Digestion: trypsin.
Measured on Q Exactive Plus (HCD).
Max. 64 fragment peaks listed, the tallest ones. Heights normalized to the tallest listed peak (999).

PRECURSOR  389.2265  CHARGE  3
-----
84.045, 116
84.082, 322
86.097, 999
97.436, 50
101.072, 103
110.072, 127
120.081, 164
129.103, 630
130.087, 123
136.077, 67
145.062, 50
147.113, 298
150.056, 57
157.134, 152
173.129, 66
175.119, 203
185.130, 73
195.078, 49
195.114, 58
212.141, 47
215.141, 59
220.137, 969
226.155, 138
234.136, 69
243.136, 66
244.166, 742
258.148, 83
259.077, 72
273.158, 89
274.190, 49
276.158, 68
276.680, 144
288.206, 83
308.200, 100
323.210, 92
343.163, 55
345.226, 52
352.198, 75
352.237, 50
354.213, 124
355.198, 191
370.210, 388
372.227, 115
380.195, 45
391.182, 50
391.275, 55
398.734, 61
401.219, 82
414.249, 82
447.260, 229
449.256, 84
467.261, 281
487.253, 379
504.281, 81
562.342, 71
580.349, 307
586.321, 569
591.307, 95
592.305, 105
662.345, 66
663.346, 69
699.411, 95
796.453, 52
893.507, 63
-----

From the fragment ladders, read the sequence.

Converting the precursor at m/z 389.2265 (3+) to neutral mass gives 1164.658 Da.

Series: y; read from: C-terminus; start: water plus a proton (19.018):
y1 147.113: +128.095 = K
y2 244.166: +97.053 = P
y3 372.227: +128.061 = Q
y4 487.253: +115.026 = D
y5 586.321: +99.068 = V
y6 699.411: +113.090 = L/I
y7 796.453: +97.042 = P
y8 893.507: +97.054 = P
Whole peptide (MH+) minus the last y ion: 272.16 = a gap, not read here

The b ions, taken from the N-terminus, build up from a proton (1.007):
b2 145.062: +144.055 = perhaps G + S (order unknown)
b3 273.158: +128.096 = K
b4 370.210: +97.052 = P
b5 467.261: +97.051 = P
b6 580.349: +113.088 = L/I

Putting the steps together: [gap 144.055]KPPLVDQPK. This is not a full sequence. L stands for leucine or isoleucine, which have the same mass.

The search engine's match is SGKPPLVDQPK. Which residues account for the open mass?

144.055 Da is SG, whose residues add up to 144.053.
The whole peptide comes to 1164.650 Da, against 1164.658 measured.

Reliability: 0.99
Assigned peaks:
86.097	imm(L/I)
244.166	y2
129.103	y1-H2O
586.321	y5
370.210	b4
487.253	y4
84.082	imm(K-NH3)
580.349	b6
147.113	y1
467.261	b5
447.260	y8++
355.198	y3-NH3
226.155	y2-H2O
354.213	y3-H2O
130.087	y1-NH3
84.045	imm(Q-NH3)
372.227	y3
101.072	imm(Q)
308.200	int(PPL)
699.411	y6
323.210	int(KPP)
273.158	b3
449.256	b5-H2O
352.198	b4-H2O
562.342	b6-H2O
234.136	b5++
893.507	y8
398.734	y7++
195.114	int(PP)
343.163	int(VDQ)
796.453	y7
145.062	b2